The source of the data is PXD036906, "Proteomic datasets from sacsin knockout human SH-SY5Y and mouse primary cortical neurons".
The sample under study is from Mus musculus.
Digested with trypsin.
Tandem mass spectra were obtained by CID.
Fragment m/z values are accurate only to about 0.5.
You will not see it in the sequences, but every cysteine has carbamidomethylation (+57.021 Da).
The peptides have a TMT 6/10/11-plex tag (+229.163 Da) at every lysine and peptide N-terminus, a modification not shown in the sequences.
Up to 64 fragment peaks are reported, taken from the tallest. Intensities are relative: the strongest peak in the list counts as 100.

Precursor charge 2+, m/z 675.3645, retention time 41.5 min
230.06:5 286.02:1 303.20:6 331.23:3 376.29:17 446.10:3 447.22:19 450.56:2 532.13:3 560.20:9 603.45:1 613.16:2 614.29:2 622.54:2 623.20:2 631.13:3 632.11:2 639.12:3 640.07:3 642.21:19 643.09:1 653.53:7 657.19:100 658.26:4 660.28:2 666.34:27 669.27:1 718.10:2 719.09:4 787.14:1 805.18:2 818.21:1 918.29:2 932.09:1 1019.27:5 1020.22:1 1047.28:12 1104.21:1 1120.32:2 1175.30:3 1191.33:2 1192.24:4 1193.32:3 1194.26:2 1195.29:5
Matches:
* TSNVSSLEGAR | 99%
Molecular formula: C52[13C]4H97N16[15N]O21
Precursor error: -0.4 ppm
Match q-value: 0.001
Protein match: Fatty acid synthase (Fasn, P19096)
Protein positions: 1936-1946
Species: Mus musculus
Measured neutral mass: 1348.714 Da
Assigned peaks:
mz,ion
331.23,b1+
532.13,b3+
631.13,b4+
666.34,parent-H2O++
719.09,y7+
805.18,b6+
918.29,b7+
1019.27,y10+
1020.22,y10+ isotope
1047.28,b8+
1175.30,b10+